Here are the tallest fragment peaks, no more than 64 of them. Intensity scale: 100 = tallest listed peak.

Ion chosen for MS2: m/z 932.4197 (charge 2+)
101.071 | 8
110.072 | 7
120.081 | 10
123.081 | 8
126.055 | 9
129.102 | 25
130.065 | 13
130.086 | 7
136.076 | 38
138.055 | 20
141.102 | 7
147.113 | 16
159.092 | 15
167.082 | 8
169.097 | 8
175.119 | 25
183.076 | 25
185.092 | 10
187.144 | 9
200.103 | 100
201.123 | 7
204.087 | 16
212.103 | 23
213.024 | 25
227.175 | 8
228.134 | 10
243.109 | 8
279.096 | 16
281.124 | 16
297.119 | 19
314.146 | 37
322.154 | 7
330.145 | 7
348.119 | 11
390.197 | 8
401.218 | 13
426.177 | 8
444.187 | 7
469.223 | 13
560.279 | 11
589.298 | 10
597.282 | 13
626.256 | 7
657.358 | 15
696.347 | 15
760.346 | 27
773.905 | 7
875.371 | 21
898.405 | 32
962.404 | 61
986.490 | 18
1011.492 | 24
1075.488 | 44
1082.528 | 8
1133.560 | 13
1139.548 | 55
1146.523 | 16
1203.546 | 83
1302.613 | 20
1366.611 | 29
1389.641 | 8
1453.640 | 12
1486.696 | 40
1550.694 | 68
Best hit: AQNPSYGALSDYQFM[Oxidation]R
P(correct): 99%
Elemental formula: C81H118N22O27S
Calculated monoisotopic mass: 1862.8257 Da
Explained intensity: 73%
Backbone bonds with an ion: 14 of 15
Termini: one end was not made by the enzyme
Residues the ladder does not order: A1-Q2
Peaks accounted for:
y1 +R	175.119
y2 +M[Oxidation]	322.154
y3 +F	469.223
y4 +Q	597.282
y5 +Y	760.346
y6 +D	875.371
y7 +S	962.404
y8 +L	1075.488
y9 +A	1146.523
y10 +G	1203.546
y11 +Y	1366.611
y12 +S	1453.640
y13 +P	1550.694
b2 +AQ	200.103
b3 +N	314.146
y5-CH4SO	696.347
y7-CH4SO	898.405
y8-CH4SO	1011.492
y9-CH4SO	1082.528
y10-CH4SO	1139.548
y11-CH4SO	1302.613
y12-CH4SO	1389.641
y13-CH4SO	1486.696
b2-NH3	183.076
b3-NH3	297.119
int. PS-H2O	167.082
int. PS	185.092
int. LS	201.123
int. NP	212.103
int. QN	243.109
int. DY	279.096
int. PSYGAL	589.298
Imm-Q	101.071
Imm-F	120.081
Imm-Y	136.076

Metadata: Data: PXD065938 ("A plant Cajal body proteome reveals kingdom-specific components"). The sample is from Nicotiana benthamiana. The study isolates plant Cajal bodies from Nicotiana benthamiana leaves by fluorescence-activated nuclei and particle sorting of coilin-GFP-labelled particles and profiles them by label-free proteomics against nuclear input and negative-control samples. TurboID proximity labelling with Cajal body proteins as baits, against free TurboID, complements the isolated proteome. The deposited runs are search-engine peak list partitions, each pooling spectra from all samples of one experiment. Digestion protease: trypsin. Where isotope peaks gave a fragment's charge, it was converted to its singly charged m/z.